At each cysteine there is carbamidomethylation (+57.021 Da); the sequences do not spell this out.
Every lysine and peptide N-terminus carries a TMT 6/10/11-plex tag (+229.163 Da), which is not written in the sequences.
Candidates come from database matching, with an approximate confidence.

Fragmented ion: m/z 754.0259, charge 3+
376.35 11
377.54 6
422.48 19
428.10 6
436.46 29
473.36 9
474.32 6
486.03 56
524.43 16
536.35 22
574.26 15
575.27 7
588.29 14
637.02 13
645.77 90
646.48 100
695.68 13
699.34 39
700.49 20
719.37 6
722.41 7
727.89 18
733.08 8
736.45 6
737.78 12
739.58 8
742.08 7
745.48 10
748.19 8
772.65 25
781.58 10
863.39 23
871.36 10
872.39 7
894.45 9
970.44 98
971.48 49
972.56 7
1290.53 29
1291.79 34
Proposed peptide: EDNPWVPEDSYYCK (confidence 0.99)
Mods: only the fixed ones
Molecular formula: C96[13C]8H148N20[15N]2O32S
Precursor mass error: -0.0 ppm
Intensity explained: 47%
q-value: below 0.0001
From protein: Mediator of RNA polymerase II transcription subunit 23 (Med23, Q80YQ2)
Residues: 1057-1070
Organism: Mus musculus
Precursor neutral mass: 2259.056 Da
Order not shown by the fragments: E1-N3, P4-W5, P7-Y11
Annotation:
376.35: y_1
536.35: y_2
699.34: y_3
1290.53: y_8
645.77: y_8(2+)
695.68: y_9(2+)
588.29: b_3
871.36: b_5
970.44: b_6
781.58: b_11(2+)
748.19: precursor-H2O(3+)
700.49: y_3+i
872.39: b_5+i
971.48: b_6+i

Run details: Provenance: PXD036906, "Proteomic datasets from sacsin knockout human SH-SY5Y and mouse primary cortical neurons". The biological source of the sample is Mus musculus. Enzyme: trypsin. Fragmentation type: CID. Low-resolution MS/MS; allow 0.5 m/z on fragment masses.